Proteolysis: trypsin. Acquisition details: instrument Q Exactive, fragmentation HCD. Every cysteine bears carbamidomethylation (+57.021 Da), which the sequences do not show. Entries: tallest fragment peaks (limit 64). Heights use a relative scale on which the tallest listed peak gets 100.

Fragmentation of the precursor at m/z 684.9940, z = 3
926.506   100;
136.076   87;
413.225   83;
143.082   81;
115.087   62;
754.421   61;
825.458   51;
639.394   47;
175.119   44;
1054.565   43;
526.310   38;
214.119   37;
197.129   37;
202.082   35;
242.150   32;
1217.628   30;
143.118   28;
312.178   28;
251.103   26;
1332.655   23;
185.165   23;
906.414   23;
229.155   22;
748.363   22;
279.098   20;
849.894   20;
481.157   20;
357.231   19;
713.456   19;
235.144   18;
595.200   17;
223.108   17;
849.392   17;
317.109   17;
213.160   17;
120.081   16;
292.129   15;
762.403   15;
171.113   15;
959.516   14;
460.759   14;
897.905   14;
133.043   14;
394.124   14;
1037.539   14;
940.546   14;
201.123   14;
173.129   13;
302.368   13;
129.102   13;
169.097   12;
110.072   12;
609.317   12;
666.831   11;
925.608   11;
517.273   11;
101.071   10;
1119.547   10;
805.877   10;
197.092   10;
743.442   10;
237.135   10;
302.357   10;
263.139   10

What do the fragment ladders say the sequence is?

Precursor (3+) at m/z 684.9940: neutral mass 2051.960 Da.

y ions, from the C-terminus, starting at water plus a proton (19.018):
y1 175.119: +156.101 = R
y2 312.178: +137.059 = H
y3 413.225: +101.047 = T
y4 526.310: +113.085 = L/I
y5 639.394: +113.084 = L/I
y6 754.421: +115.027 = D
y7 825.458: +71.037 = A
y8 926.506: +101.048 = T
y9 1054.565: +128.059 = Q
y10 1217.628: +163.063 = Y
y11 1332.655: +115.027 = D
MH+ minus the last y ion: 720.31 = a gap, left open

b ions, from the N-terminus, starting at a proton (1.007):
b2 143.082: +142.075 = maybe A + A
b3 242.150: +99.068 = V

The complement of y 1332.655 lies 479.17 from b 242.150: a gap, left open

From these steps alone: [142.075 Da]V[479.17 Da]DYQTADLLTHR. L is written for L/I.

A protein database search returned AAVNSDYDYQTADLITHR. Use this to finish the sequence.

142.075 = AA (calculated 142.074)
479.17 = NSDY (calculated 479.165)
Peptide mass: 2051.955 Da (calculated).

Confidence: confident, 99%
Matched peaks: y8 926.51; Y immonium 136.08; y3 413.23; b2 143.08; a2 115.09; y6 754.42; y7 825.46; y5 639.39; y1 175.12; y9 1054.57; y4 526.31; int(VN) 214.12; int(NS) 202.08; b3 242.15; y10 1217.63; int(AV-CO) 143.12; y2 312.18; int(DY-CO) 251.10; y11 1332.66; y15²⁺ 906.41; y12²⁺ 748.36; int(DY) 279.10; y14²⁺+i 849.89; int(SDYD) 481.16; y14²⁺ 849.39; int(NSD) 317.11; int(YQ) 292.13; int(AV) 171.11; y15-NH3²⁺ 897.91; int(DYD) 394.12; y9-NH3 1037.54; H immonium 110.07; y10²⁺ 609.32; y11²⁺ 666.83; Q immonium 101.07; y13²⁺ 805.88